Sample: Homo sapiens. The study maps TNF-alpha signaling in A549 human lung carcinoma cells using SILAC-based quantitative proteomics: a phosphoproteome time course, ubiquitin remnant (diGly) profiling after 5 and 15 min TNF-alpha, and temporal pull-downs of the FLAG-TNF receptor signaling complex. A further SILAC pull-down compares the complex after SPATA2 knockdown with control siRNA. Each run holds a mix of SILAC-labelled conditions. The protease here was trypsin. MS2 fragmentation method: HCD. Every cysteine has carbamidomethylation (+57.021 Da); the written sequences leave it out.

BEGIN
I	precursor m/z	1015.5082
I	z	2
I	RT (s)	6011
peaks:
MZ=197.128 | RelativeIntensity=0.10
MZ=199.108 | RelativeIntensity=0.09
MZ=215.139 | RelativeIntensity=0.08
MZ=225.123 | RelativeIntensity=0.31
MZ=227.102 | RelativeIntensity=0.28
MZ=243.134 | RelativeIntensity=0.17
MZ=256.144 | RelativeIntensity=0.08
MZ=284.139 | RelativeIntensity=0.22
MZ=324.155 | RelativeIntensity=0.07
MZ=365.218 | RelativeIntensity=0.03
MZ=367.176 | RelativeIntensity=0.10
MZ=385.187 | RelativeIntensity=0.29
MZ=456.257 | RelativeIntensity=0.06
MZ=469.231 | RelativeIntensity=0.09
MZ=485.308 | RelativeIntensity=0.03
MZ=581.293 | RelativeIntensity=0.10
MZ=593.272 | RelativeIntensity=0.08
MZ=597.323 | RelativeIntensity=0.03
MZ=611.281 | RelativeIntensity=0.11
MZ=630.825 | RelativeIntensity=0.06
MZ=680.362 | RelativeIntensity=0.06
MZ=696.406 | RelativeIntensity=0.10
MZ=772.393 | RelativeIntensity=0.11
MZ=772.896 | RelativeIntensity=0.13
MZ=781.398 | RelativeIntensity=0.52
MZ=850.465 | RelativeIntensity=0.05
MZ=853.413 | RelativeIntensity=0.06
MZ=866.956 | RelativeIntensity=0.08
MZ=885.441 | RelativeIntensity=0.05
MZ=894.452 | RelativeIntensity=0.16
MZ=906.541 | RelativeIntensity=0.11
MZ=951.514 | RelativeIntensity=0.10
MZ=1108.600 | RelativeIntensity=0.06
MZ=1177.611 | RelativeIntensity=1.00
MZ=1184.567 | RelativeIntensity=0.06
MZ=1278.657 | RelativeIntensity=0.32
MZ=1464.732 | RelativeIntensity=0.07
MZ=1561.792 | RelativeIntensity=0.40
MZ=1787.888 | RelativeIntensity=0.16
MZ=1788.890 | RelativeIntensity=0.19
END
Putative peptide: [+42.0106]-LSPEPWTPETGLVTDAFK (0.99)
Modifications: acetylation on the N-terminus
Formula: C94H140N20O30
Monoisotopic mass: 2029.0044 Da
Cleavages seen: 10 of 17
Observed mass: 2029.002 Da
Stretches of unproven order: L1-S2, P3-E4, P8-E9, G11-L12, T14-D15, A16-K18
Labelled peaks: 199.108 [TP internal], 215.139 [a2], 225.123 [b2-H2O], 227.102 [PE internal], 243.134 [b2], 256.144 [PW-CO internal], 284.139 [PW internal], 324.155 [PEP internal], 365.218 [y3], 367.176 [PWT-H2O internal], 385.187 [PWT internal], 469.231 [b4], 581.293 [y5], 597.323 [PETGLV internal], 611.281 [PEPWT internal], 630.825 [y12-H2O++], 680.362 [y6], 772.393 [y14-H2O++], 772.896 [y14-H2O++ M+1], 781.398 [y14++], 850.465 [y8], 853.413 [b7], 885.441 [y16-H2O++], 894.452 [y16++], 951.514 [y9], 1177.611 [y11], 1278.657 [y12], 1464.732 [y13], 1561.792 [y14], 1787.888 [y16], 1788.890 [y16 M+1]